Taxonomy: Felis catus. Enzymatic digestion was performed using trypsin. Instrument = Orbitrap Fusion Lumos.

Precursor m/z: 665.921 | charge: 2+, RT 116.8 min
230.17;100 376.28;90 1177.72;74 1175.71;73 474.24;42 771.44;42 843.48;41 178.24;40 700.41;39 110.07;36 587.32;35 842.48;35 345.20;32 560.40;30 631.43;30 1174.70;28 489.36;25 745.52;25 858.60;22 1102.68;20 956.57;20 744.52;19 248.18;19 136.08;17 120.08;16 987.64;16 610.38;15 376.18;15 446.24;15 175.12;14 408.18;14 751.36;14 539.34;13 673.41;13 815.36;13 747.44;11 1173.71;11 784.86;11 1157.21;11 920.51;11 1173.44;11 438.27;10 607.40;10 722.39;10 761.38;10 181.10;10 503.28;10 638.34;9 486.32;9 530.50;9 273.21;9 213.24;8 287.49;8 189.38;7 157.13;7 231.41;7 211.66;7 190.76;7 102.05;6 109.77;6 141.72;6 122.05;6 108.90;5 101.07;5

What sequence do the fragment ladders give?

The neutral mass calculated from the precursor m/z 665.921 and charge 2+ is 1329.827 Da.

y series, read from the C-terminus, starting from water plus a proton (19.018):
y1 376.28: +357.26 = K(+229.16)
y2 489.36: +113.08 = L/I
y3 560.40: +71.04 = A
y4 631.43: +71.03 = A
y5 744.52: +113.09 = L/I
The last y ion falls 586.31 short of MH+, which corresponds to residues not identified by this step

b series, reading in from the N-terminus, initial value a proton (1.007):
b1 345.20: +344.19 = D with the terminal +229.16
b2 474.24: +129.04 = E
b3 587.32: +113.08 = L/I
b4 700.41: +113.09 = L/I
b5 771.44: +71.03 = A
b6 842.48: +71.04 = A
Interval from the last b ion to the full peptide (MH+ less H2O): 470.34 = a gap consistent with K(+229.16) + L/I

Answer: the peptide is [TMT6plex]-DELLAAIK[TMT6plex], with calculated mass 1329.827 Da. Caveat: nothing in these steps tells L from I.

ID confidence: 99%
Peak assignments: 230.17 (cleaved tag), 376.28 (y1), 474.24 (b2), 771.44 (b5), 700.41 (b4), 587.32 (b3), 842.48 (b6), 345.20 (b1), 560.40 (y3), 631.43 (y4), 489.36 (y2), 744.52 (y5), 446.24 (a2), 102.05 (immonium E)